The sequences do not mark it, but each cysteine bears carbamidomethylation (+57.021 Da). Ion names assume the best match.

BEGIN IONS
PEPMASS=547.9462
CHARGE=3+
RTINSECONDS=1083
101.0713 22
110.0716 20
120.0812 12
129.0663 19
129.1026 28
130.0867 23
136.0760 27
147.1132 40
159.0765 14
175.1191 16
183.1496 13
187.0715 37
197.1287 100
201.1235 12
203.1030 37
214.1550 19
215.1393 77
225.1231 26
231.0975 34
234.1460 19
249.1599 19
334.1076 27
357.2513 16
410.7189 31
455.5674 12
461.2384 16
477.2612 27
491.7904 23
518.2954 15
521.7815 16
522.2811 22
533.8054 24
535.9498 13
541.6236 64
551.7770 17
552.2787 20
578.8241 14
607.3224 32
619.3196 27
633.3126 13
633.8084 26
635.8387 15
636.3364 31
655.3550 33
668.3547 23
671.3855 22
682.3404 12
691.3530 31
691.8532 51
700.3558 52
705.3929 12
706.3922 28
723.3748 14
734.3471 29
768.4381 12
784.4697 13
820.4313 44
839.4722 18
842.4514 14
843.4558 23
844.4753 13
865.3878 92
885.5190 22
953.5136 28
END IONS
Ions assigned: 147.1132 y1, 234.1460 y2, 518.2954 y5, 655.3550 y6, 768.4381 y7, 839.4722 y8, 953.5136 y9, 477.2612 y9++, 533.8054 y10++, 607.3224 y11++, 700.3558 y13++, 129.1026 y1-H2O, 130.0867 y1-NH3, 668.3547 y13-CH4SO++, 691.3530 y13-H2O++, 225.1231 b2-H2O, 215.1393 a2, 334.1076 GEM(+15.99) internal, 101.0713 imm(Q), 110.0716 imm(H), 691.8532 y13-H2O++ 13C
Proposed peptide: EIGEM(+15.99)LNALHQGVSK, near certain
Molecular formula: C69H116N20O24S
Theoretical neutral mass: 1640.8192 Da
Bonds covered: 10 of 14
Source protein: Methyl-accepting chemotaxis protein (VC_0216, Q9KVD0)
Residues: 449-463

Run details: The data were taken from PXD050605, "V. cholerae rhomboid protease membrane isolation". Sample: Vibrio cholerae O1 biovar El Tor str. N16961. Recorded for this sample: strain: N16961; material: membrane fraction; fraction: gel band 10. Cleavage enzyme: trypsin. Measurements were performed with Orbitrap Fusion Lumos as the instrument.